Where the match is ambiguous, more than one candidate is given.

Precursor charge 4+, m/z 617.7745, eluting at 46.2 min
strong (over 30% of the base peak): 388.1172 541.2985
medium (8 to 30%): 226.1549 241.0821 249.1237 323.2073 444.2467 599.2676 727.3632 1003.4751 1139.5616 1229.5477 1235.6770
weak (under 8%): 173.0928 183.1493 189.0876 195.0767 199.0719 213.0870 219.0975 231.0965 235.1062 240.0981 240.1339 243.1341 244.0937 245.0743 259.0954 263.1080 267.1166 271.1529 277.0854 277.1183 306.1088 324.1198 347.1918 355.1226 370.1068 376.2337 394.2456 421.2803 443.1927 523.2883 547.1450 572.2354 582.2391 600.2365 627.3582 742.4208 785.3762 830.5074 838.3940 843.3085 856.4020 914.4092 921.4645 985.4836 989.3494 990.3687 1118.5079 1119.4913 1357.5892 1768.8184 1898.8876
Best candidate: EEM[+15.9949]FEQDFEKPKEEDPPKAE
Confidence: fairly confident
Mods: oxidation on M3 | Mass error: -1.9 ppm | Explained intensity: 60% | Backbone bonds with an ion: 8 of 19 | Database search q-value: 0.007 | From protein: Enamelin (ENAM, Q9NRM1) | Protein positions: 217-236 | Precursor neutral mass: 2467.069 Da
Ion assignments: {"213.0870": "int DP", "219.0975": "y_2", "226.1549": "int KP", "231.0965": "a_2", "241.0821": "b_2-18", "244.0937": "int QD", "249.1237": "int FE-28", "259.0954": "b_2", "271.1529": "y_5^2", "277.0854": "int EM[+15.9949]", "277.1183": "int FE", "323.2073": "int PPK", "347.1918": "y_3", "388.1172": "b_3-18", "394.2456": "int PPKA", "444.2467": "y_4", "523.2883": "y_5-18", "541.2985": "y_5", "599.2676": "int PKEED", "785.3762": "y_7", "914.4092": "y_8", "1139.5616": "y_10", "1768.8184": "y_15-18", "1898.8876": "y_16-17"}

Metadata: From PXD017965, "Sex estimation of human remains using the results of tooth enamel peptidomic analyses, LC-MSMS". Sample species: Homo sapiens. Enamel etched with 1.5 M HCl (three 4-min or one 10-min incubation), dried, desalted on SDB-XC StageTips; nanoLC on 50 cm C18 column, Q Exactive Plus, data-dependent HCD MS/MS. The sample: material: tooth enamel (archaeological remains). No protease digestion was performed before the peptides were measured.